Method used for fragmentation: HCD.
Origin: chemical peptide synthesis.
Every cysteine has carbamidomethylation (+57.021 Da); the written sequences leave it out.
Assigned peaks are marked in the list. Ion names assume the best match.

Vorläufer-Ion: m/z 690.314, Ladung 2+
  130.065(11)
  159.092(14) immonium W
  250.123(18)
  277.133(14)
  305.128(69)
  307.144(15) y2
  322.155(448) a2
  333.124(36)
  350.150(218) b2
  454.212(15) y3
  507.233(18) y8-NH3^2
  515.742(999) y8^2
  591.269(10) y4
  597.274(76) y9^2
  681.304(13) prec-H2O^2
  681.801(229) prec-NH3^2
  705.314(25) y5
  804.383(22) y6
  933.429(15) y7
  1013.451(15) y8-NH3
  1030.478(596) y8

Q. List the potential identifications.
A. WYPEVNHFCK (confidence 99%)

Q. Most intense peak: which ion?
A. Peak at m/z 515.742, assigned y8^2: the last 8 residues (PEVNHFCK), charge 2+.

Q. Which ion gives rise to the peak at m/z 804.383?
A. What appears at m/z 804.383 is y6, namely the last 6 residues (VNHFCK), charge 1+.

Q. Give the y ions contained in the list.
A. y2, y3, y4, y5, y6, y7, y8 and y9.